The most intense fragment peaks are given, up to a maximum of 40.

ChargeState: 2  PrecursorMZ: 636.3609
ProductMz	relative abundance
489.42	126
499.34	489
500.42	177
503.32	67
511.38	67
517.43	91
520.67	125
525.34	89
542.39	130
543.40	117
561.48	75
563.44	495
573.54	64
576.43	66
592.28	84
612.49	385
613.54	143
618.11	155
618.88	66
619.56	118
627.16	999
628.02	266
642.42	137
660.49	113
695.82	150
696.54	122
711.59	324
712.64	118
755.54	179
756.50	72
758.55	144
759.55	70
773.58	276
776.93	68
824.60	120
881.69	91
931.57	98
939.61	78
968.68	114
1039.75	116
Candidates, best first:
#1 TMTGGLVLPNLR, 0.99
Modifications: none
Formula: C55H98N16O16S
Precursor error: +0.4 ppm
Bonds covered: 6 of 11
Observed mass: 1270.707 Da
Assigned peaks:
499.34,y(4)
500.42,y(4) isotope
511.38,y(10)-18^2
520.67,y(10)^2
561.48,b(6)
612.49,y(5)
613.54,y(5) isotope
627.16,precursor-18^2
642.42,b(7)-18
660.49,b(7)
711.59,y(6)
712.64,y(6) isotope
755.54,b(8)-18
756.50,b(8)-18 isotope
773.58,b(8)
824.60,y(7)
881.69,y(8)
1039.75,y(10)

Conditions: Species in the dataset: Bathymodiolus thermophilus and Bathymodiolus azoricus. Digest: trypsin. MS2 resolution: low (0.5 m/z tolerance).